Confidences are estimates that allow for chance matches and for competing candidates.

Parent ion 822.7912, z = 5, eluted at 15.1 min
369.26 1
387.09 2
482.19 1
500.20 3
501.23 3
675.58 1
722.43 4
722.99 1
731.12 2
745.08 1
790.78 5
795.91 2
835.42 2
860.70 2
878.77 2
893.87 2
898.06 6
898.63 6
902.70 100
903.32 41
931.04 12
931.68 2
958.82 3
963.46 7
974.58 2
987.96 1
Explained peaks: b16^2 or y17^2 = 903.32
Ranked matches:
#1 NLFSPIMSENHGHMPLQPNASLNEEEGTQGHPDGTPPK at M+2, probability 35%
#2 VAGDLPYGWEQETDENGQVFFVDHINKRTTYLDPR, probability 15%
#3 NLFSPIMSENHGHMPLQPNASLN[+0.9840]EEEGTQGHPDGTPPK at M+1, probability 5%
#4 N[+0.9840]LFSPIMSENHGHMPLQPNASLNEEEGTQGHPDGTPPK at M+1, probability 5%
Precursor neutral mass: 4108.920 Da (M+2 peak)

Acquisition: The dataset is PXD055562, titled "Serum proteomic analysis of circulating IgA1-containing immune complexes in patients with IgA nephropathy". The sample was prepared from Homo sapiens. Peptides were generated by digestion with trypsin. The data come from LTQ Orbitrap Velos. Fragment m/z values are accurate only to about 0.5.